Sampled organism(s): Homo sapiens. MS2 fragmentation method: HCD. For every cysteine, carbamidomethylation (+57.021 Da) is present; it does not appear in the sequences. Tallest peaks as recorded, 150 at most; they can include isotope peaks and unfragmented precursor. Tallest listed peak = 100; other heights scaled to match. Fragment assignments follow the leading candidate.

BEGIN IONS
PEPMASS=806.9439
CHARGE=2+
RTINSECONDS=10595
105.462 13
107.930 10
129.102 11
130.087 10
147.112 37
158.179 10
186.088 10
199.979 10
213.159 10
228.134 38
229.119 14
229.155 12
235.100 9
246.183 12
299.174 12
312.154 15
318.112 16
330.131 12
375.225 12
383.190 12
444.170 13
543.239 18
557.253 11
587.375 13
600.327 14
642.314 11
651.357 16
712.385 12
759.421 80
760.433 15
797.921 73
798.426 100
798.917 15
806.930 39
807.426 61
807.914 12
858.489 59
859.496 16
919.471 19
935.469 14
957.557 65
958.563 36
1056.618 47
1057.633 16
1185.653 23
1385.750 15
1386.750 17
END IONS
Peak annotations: 147.112 -> y1 +K, 246.183 -> y2 +V, 375.225 -> y3 +E, 587.375 -> y5 +LV, 759.421 -> y7 +GD, 858.489 -> y8 +V, 957.557 -> y9 +V, 1056.618 -> y10 +V, 1185.653 -> y11 +E, 1385.750 -> y13 +AE, 228.134 -> b2 +IN, 299.174 -> b3 +A, 557.253 -> b5 +EE, 129.102 -> y1-H2O, 130.087 -> y1-NH3, 229.155 -> y2-NH3, 798.426 -> parent-NH3++, 186.088 -> internal NA, 213.159 -> internal LV, 229.119 -> internal EV, 330.131 -> internal AEE, 444.170 -> internal NAEE, 859.496 -> y8 iso1, 958.563 -> y9 iso1, 1386.750 -> y13 iso1
Candidate: INAEEVVVGDLVEVK
Match confidence: 0.99
Monoisotopic mass: 1611.8720 Da | Precursor error: +0.8 ppm | Explained intensity: 61% | Bond coverage: 11 of 14 | Neutral mass: 1611.873 Da | Order not fixed by the main ion series: I1-N2, G9-D10, L11-V12